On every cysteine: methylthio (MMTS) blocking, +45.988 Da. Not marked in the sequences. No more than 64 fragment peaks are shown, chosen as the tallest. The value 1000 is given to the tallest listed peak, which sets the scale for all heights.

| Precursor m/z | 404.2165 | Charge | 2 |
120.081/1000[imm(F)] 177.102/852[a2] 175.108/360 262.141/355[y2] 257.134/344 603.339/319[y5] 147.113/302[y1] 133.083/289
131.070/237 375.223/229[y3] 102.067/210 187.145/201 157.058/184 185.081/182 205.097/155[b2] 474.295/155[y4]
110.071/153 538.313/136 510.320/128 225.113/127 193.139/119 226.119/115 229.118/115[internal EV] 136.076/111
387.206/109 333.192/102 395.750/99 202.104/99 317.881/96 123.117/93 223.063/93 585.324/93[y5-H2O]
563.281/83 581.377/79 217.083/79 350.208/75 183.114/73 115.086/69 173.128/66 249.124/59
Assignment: GFEVIDK
ID confidence: 99%
Chemical formula: C37H58N8O12 | Error: +1.3 ppm | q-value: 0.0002 | Neutral mass: 806.418 Da

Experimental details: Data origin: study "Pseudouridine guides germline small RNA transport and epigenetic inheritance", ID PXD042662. Species: Arabidopsis thaliana. Sample conditions: extract: anti-GFP immunoprecipitation. Digestion: trypsin. Source instrument: Orbitrap Exploris 480.